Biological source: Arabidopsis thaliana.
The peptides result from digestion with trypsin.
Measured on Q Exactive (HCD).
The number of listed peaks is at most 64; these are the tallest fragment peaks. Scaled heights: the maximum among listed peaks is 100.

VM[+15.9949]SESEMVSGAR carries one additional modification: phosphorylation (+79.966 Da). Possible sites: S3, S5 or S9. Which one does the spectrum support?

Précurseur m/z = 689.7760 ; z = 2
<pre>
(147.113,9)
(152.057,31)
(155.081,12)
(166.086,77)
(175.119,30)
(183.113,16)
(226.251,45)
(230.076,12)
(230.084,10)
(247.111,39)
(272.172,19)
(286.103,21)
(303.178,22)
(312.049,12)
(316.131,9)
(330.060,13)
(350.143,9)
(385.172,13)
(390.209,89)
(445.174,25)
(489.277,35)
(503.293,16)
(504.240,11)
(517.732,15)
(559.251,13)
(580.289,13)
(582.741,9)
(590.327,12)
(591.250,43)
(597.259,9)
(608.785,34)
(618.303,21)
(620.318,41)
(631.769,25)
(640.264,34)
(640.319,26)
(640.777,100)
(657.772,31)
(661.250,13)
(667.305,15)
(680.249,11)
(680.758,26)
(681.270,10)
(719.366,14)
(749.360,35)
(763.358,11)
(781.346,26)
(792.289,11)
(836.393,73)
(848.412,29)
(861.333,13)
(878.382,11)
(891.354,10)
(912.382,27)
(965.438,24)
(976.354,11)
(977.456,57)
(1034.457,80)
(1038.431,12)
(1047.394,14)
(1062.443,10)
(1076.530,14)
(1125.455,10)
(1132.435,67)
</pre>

S3, not S5, is consistent with y8 at 836.393 and y9 at 965.438. With the modification on S3 there is a fit to y4 at 390.209, y6 at 620.318 and y8 at 836.393; with it on S9 there is not. Position of the modification: S3. Written out: VM[+15.9949]S[+79.9663]ESEMVSGAR.

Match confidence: very high, 99%
Ion assignments:
175.119: y1
183.113: b2-CH4SO
247.111: b2
303.178: y3
316.131: b3-H3PO4
390.209: y4
445.174: b4-H3PO4
489.277: y5
517.732: y10-H3PO4^2+
591.250: y11-H3PO4^2+
620.318: y6
657.772: prec-CH4SO^2+
661.250: b6-H3PO4
749.360: y7
792.289: b7-H3PO4
836.393: y8
891.354: b8-H3PO4
965.438: y9
1034.457: y10-H3PO4
1132.435: y10